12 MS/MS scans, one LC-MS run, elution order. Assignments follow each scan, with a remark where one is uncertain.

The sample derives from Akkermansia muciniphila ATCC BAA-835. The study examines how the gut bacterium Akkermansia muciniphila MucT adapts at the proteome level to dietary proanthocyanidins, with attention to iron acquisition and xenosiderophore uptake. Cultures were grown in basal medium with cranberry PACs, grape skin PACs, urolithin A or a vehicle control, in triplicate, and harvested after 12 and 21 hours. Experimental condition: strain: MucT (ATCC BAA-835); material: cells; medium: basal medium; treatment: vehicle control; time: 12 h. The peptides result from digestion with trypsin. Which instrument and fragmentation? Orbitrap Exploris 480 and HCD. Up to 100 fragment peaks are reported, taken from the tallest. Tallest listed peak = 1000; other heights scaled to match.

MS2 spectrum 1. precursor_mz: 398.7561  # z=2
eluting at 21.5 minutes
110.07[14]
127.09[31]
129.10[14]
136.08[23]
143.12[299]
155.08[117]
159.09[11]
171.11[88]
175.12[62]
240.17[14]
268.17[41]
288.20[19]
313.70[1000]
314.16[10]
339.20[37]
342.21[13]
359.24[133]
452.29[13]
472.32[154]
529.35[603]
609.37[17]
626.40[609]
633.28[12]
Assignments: 127.09 is PG-28 internal, 143.12 is a2, 155.08 is PG internal, 171.11 is b2, 175.12 is y1, 240.17 is a3, 268.17 is b3, 288.20 is y2, 313.70 is y6^2, 339.20 is PGIA internal, 342.21 is y3-17, 359.24 is y3, 452.29 is PGIAI internal, 472.32 is y4, 529.35 is y5, 609.37 is y6-17, 626.40 is y6
Assignment: AVPGIAIR
Estimated probability: 95%
Other candidates: none
Chemical formula: C36H65N11O9
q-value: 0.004
Taxon: Akkermansia muciniphila
Measured neutral mass: 795.498 Da

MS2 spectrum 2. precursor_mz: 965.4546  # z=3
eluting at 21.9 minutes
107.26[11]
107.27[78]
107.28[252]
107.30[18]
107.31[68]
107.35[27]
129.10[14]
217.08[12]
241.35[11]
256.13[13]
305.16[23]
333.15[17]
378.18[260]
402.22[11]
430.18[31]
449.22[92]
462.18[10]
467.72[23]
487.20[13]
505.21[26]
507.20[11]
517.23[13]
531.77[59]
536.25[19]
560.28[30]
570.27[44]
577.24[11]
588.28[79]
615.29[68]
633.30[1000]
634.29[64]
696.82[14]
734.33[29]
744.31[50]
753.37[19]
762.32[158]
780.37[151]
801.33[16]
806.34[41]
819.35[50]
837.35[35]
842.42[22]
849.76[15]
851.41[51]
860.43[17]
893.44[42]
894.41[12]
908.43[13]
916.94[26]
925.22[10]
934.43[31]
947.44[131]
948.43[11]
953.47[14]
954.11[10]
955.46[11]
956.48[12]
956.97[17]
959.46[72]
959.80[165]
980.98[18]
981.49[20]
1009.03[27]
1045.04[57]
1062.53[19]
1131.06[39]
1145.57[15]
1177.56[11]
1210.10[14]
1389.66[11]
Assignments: nothing assigned
Assignment: unknown
Measured neutral mass: 2893.342 Da

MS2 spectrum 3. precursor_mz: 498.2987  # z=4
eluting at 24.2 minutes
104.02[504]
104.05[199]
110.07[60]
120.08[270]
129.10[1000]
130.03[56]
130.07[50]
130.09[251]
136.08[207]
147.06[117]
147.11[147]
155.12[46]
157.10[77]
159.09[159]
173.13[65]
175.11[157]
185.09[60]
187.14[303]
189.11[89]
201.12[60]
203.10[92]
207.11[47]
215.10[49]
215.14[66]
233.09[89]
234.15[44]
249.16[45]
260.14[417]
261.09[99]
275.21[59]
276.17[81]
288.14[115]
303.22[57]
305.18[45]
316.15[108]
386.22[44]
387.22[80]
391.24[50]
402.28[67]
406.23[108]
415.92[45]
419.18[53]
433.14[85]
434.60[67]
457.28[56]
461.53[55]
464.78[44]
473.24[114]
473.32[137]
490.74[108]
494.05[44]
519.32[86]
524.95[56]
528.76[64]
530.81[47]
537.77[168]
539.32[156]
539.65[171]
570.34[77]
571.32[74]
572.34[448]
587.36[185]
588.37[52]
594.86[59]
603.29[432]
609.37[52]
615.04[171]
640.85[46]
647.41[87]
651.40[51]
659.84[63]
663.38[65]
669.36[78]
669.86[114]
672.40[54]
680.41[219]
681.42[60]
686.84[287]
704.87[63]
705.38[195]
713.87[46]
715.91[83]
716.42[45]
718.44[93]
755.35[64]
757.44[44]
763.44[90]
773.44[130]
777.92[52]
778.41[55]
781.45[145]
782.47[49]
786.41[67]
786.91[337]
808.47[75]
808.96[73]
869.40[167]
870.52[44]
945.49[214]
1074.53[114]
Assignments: nothing assigned
Assignment: unassigned
Measured neutral mass: 1989.166 Da

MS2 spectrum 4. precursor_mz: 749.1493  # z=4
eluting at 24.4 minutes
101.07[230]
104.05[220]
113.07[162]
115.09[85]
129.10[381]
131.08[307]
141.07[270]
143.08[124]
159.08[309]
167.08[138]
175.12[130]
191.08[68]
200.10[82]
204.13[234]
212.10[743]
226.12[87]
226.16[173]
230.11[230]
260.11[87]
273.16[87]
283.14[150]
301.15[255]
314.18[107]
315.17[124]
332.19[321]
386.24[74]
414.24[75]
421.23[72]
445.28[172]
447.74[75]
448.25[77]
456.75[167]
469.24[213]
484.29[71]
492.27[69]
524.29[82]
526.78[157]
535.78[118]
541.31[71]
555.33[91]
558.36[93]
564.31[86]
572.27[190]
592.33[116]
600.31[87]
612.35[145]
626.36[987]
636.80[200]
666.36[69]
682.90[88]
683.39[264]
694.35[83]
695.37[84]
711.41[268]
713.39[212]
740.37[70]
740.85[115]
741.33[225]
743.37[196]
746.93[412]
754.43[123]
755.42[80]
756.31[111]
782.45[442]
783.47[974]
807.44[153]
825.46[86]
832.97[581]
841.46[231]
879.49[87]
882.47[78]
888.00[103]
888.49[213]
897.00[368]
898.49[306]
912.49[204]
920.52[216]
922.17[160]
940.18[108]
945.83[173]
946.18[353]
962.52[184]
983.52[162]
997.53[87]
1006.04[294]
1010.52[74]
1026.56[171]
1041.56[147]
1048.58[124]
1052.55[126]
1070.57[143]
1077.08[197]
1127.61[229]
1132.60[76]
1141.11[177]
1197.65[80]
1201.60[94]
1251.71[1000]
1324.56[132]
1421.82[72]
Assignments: 101.07 is imm Q, 104.05 is imm M, 175.12 is y1, 414.24 is y4, 743.37 is b8, 882.47 is b9-17, 898.49 is y16^2, 983.52 is y18^2, 1010.52 is b10-18, 1026.56 is b18^2, 1132.60 is b21-17^2, 1141.11 is b21^2
Assignment: TPALSAMAREGIQLRRHYSAAPVCAPAR
Estimated probability: 40%
Other candidates: something else, 60%
Measured neutral mass: 2992.568 Da

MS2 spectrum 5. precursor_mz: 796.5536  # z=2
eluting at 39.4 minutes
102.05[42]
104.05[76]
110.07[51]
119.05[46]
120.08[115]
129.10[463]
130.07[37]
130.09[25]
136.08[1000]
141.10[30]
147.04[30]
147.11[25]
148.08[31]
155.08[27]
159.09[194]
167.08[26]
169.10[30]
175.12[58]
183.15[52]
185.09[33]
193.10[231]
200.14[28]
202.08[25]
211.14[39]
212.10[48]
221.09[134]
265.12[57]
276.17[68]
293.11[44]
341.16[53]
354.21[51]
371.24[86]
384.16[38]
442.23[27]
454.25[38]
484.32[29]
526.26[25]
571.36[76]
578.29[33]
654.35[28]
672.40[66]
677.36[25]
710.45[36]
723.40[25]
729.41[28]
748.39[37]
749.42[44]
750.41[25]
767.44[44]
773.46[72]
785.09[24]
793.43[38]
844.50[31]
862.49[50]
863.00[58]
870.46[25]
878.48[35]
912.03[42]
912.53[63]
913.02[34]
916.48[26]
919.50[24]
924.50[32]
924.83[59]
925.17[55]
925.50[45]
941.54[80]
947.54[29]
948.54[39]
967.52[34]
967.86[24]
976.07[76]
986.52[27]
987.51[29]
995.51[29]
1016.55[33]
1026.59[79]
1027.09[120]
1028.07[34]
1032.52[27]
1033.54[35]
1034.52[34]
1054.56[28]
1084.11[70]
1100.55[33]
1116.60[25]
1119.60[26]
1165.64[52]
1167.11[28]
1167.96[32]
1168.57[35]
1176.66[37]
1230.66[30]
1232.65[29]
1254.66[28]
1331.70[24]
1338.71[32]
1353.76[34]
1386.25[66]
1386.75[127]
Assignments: nothing assigned
Assignment: no reliable match
Measured neutral mass: 1591.093 Da

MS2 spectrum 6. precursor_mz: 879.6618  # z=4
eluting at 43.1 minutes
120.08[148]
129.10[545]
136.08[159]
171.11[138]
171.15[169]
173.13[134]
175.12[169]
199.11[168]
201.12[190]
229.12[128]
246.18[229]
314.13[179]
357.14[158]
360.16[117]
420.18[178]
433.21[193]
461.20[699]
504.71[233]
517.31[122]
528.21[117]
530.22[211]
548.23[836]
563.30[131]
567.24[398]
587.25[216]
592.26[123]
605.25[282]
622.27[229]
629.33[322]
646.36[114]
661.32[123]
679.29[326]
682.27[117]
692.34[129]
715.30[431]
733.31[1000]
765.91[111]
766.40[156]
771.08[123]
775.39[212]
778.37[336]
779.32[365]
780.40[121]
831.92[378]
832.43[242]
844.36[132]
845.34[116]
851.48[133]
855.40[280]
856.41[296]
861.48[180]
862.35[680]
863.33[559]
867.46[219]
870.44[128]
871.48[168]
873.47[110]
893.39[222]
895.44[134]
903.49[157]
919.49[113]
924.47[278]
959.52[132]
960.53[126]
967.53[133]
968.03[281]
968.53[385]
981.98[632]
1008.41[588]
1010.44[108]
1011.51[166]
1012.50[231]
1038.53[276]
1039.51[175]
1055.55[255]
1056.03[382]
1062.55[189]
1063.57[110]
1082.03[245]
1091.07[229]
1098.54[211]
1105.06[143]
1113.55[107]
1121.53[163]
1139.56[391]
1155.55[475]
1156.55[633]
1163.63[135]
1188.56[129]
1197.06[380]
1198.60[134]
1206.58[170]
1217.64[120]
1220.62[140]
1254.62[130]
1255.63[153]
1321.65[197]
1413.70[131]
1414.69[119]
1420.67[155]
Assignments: nothing assigned
Assignment: no reliable match
Measured neutral mass: 3514.618 Da

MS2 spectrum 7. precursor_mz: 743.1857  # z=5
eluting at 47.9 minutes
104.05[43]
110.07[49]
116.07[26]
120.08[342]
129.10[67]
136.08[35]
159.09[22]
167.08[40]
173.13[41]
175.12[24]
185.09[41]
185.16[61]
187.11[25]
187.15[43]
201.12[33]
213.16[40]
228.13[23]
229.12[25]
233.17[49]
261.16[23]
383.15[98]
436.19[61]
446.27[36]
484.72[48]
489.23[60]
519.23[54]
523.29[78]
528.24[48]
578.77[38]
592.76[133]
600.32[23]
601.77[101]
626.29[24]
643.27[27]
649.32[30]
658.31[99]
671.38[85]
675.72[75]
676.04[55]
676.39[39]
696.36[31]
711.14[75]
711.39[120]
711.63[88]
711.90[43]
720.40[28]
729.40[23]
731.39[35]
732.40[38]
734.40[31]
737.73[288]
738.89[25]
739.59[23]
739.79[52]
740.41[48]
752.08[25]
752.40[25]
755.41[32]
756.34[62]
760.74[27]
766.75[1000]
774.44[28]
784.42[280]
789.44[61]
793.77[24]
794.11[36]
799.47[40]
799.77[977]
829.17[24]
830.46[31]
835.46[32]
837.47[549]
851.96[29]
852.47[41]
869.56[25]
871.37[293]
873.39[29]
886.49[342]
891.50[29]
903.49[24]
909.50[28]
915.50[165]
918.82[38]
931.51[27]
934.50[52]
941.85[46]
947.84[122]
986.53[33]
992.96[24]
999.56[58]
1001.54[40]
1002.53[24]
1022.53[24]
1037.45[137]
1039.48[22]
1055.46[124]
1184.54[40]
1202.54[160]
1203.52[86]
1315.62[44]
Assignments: 104.05 is imm M, 110.07 is imm H, 120.08 is imm F, 136.08 is imm Y, 159.09 is imm W, 167.08 is PS-18 internal, 173.13 is IS-28 internal, 175.12 is y1, 185.09 is PS internal, 185.16 is LV-28 internal, 187.11 is VS internal, 201.12 is IS internal, 213.16 is LV internal, 229.12 is LD internal, 233.17 is FL-28 internal, 261.16 is FL internal, 383.15 is b3, 436.19 is b7^2, 446.27 is y4, 484.72 is b8^2, 489.23 is PYLD internal, 519.23 is b9-18^2, 523.29 is y14^3, 528.24 is b9^2, 592.76 is b10-18^2, 601.77 is b10^2, 643.27 is b5, 649.32 is b11-18^2, 658.31 is b11^2, 671.38 is y12^2, 675.72 is y18^3, 737.73 is y19^3, 739.59 is parent-18^5, 739.79 is parent-17^5, 756.34 is b6, 766.75 is y20^3, 784.42 is y14^2, 789.44 is y7, 799.77 is y21^3, 837.47 is y22^3, 871.37 is b7, 886.49 is y23^3, 891.50 is y16^2, 915.50 is y24^3, 947.84 is y25^3, 1001.54 is y9, 1022.53 is b17^2, 1037.45 is b9-18, 1055.46 is b9, 1184.54 is b10-18, 1202.54 is b10, 1315.62 is b11
Assignment: MNHPYLDPSFLVSWSRLTPEAIRPDITEAISR
Estimated probability: 98%
Other candidates: none
Chemical formula: C167H259N45O49S
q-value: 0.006
Taxon: Akkermansia muciniphila
Measured neutral mass: 3710.892 Da

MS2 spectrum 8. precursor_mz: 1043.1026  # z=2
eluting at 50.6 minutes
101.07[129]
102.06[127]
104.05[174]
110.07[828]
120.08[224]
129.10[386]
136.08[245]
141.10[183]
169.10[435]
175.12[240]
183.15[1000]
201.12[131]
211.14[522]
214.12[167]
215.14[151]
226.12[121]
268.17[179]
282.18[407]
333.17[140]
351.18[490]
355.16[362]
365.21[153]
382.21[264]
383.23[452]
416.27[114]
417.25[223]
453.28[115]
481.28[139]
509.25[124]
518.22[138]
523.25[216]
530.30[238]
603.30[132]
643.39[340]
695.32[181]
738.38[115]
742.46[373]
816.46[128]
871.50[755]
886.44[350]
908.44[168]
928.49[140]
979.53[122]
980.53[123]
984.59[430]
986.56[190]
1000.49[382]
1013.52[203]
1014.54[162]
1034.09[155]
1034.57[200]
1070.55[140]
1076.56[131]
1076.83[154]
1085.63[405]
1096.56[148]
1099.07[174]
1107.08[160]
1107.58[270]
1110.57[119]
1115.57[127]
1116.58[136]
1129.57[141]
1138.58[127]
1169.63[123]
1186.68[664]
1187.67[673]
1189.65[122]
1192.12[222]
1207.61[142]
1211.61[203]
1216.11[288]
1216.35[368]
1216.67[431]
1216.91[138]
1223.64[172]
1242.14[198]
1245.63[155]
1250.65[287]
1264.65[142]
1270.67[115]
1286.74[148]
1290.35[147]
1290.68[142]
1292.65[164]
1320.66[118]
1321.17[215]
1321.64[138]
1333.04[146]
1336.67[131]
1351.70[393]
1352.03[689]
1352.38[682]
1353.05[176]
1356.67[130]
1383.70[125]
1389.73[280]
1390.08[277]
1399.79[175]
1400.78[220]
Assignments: nothing assigned
Assignment: none found
Measured neutral mass: 2084.191 Da
Some peaks fit a peptide that may have been co-isolated: PIATPEQYITMLETAKKEGYAYPAVNVTTIEVINGALR [z=4] - 175.12 is y1, 211.14 is b2, 282.18 is b3, 383.23 is b4, 530.30 is y5, 643.39 is y6, 742.46 is y7, 871.50 is y8, 984.59 is y9, 1085.63 is y10, 1186.68 is y11, 1399.79 is y13

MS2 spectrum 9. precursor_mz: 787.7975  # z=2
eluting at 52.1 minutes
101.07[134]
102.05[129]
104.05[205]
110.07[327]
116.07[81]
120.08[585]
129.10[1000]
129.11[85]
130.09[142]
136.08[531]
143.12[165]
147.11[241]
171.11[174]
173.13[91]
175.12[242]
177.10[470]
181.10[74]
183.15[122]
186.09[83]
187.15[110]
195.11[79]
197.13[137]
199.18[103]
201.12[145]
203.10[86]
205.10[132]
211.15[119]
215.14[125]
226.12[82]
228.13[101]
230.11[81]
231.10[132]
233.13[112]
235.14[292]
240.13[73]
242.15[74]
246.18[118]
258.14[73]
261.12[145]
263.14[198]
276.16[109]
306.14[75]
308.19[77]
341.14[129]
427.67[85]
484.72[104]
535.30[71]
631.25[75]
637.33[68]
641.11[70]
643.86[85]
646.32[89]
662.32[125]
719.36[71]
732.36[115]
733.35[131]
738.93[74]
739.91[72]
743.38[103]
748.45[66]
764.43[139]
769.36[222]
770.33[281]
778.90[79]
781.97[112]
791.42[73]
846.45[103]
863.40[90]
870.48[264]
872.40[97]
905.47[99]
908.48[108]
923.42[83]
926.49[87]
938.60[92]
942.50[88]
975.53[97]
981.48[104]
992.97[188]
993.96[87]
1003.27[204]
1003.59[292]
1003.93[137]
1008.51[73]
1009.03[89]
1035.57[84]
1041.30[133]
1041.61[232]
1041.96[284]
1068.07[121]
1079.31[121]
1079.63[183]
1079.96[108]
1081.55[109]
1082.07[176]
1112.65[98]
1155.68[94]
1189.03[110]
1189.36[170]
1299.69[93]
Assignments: nothing assigned
Assignment: none found
Measured neutral mass: 1573.580 Da

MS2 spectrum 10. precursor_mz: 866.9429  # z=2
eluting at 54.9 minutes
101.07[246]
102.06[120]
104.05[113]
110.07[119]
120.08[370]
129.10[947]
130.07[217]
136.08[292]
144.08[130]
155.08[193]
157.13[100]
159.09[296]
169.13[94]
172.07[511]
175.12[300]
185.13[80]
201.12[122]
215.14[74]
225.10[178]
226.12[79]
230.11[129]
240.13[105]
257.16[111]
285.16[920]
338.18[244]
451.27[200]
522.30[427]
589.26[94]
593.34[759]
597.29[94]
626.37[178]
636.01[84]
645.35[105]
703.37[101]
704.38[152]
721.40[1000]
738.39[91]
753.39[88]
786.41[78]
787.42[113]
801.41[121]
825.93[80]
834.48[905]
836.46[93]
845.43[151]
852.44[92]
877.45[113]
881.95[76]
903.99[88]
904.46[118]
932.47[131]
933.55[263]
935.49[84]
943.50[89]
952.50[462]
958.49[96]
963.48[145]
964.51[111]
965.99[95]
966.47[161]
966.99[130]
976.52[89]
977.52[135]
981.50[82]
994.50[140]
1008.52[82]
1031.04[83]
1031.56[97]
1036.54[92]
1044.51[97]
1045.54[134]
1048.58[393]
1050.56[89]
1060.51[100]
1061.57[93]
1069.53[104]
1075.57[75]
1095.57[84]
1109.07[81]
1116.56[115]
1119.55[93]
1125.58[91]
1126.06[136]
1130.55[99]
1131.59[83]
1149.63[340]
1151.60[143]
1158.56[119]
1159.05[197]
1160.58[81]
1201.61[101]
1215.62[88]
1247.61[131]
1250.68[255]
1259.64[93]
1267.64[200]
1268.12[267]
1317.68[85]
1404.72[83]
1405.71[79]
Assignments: nothing assigned
Assignment: unknown
Measured neutral mass: 1731.871 Da

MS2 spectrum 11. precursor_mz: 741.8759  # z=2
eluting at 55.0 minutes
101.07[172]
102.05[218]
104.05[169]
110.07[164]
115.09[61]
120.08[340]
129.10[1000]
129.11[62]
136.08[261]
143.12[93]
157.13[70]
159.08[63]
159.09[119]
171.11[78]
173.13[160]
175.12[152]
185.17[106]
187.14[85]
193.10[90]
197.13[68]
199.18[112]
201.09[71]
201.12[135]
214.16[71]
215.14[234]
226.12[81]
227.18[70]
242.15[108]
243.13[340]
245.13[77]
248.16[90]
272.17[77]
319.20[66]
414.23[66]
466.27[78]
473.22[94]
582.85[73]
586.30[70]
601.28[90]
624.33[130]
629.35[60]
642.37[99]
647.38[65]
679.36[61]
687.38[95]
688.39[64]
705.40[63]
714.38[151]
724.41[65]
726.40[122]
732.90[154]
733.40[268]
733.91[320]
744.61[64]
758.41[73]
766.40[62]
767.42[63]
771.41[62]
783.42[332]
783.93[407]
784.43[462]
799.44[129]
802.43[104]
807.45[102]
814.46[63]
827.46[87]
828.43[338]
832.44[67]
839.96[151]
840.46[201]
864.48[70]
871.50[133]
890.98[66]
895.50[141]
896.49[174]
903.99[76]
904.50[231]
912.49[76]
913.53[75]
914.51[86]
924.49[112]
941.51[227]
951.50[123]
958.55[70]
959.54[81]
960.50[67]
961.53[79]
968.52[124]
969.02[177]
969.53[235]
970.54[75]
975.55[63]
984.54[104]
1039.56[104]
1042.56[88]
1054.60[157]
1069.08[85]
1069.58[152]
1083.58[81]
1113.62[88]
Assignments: nothing assigned
Assignment: unassigned
Measured neutral mass: 1481.737 Da

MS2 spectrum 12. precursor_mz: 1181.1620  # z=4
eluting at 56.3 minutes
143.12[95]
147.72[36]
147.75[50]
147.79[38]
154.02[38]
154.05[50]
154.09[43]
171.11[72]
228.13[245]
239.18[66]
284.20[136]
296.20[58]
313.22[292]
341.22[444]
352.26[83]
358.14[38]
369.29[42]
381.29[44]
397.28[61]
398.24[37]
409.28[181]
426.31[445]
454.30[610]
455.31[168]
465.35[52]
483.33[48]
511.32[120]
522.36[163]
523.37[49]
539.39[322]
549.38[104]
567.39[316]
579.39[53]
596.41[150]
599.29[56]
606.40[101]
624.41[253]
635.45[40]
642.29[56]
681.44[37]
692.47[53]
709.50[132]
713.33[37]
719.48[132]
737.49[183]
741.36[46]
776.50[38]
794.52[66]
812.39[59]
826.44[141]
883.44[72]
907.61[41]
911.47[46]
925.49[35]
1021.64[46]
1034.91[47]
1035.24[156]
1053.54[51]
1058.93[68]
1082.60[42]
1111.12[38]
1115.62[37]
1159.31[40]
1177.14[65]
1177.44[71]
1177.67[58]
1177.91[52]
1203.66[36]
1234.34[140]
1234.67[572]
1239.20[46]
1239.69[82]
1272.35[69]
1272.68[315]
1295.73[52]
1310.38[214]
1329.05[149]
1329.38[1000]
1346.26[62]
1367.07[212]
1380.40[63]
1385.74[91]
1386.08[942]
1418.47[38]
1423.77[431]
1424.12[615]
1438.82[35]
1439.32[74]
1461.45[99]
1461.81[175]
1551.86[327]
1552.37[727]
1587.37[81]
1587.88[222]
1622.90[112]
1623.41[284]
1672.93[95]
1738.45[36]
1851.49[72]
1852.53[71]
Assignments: nothing assigned
Assignment: unidentified
Measured neutral mass: 4720.619 Da